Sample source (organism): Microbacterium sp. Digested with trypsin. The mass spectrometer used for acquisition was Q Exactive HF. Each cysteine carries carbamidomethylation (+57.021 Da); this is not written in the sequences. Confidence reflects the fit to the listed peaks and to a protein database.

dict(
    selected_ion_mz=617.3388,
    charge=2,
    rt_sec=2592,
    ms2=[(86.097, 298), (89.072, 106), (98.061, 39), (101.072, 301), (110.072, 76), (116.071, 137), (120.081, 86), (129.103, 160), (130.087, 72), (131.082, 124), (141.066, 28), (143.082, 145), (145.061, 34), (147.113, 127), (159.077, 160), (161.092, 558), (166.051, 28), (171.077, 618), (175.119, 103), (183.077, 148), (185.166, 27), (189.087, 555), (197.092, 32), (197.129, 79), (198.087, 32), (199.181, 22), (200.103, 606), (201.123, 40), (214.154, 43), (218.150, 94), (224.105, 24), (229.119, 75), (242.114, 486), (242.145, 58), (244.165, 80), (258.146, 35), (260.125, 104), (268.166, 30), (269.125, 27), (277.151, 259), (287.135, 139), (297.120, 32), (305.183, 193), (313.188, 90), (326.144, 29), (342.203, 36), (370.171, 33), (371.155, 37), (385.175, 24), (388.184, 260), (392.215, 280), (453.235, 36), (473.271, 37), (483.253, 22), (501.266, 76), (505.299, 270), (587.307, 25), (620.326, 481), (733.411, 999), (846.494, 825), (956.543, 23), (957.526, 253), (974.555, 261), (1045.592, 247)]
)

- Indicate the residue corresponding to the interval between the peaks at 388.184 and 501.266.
  The observed gap, 113.082, agrees with the residue mass of leucine or isoleucine (L/I), 113.084.

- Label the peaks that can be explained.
  y_1 147.113 | y_2 218.150 | y_3 305.183 | y_4 392.215 | y_5 505.299 | y_6 620.326 | y_7 733.411 | y_8 846.494 | y_9 974.555 | y_10 1045.592 | b_2 189.087 | b_3 260.125 | b_4 388.184 | b_5 501.266 | y_1-H2O 129.103 | y_1-NH3 130.087 | y_2-NH3 201.123 | y_9-H2O 956.543 | y_9-NH3 957.526 | b_2-H2O 171.077 | b_3-H2O 242.114 | b_4-H2O 370.171 | b_4-NH3 371.155 | b_5-H2O 483.253 | a_2 161.092 | a_5 473.271 | SA-CO internal 131.082 | SA-H2O internal 141.066 | SA internal 159.077 | AQ internal 200.103 | ID internal 229.119 | SAQ-H2O internal 269.125 | SAQ internal 287.135 | AQI internal 313.188 | IID internal 342.203 | L/I immonium 86.097 | Q immonium 101.072

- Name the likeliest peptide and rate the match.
  TSAQIIDLSSAK
ID confidence: 99%
Not ruled out: none found

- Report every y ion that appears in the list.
  y1, y2, y3, y4, y5, y6, y7, y8, y9 and y10.

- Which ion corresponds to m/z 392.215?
  The ion at m/z 392.215 is y_4, corresponding to the last 4 residues (SSAK), charge 1+.

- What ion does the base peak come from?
  At m/z 733.411: y_7, corresponding to the last 7 residues (IDLSSAK), charge 1+.

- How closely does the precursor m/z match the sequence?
  With a calculated m/z of 617.3379, the error comes to +1.5 ppm.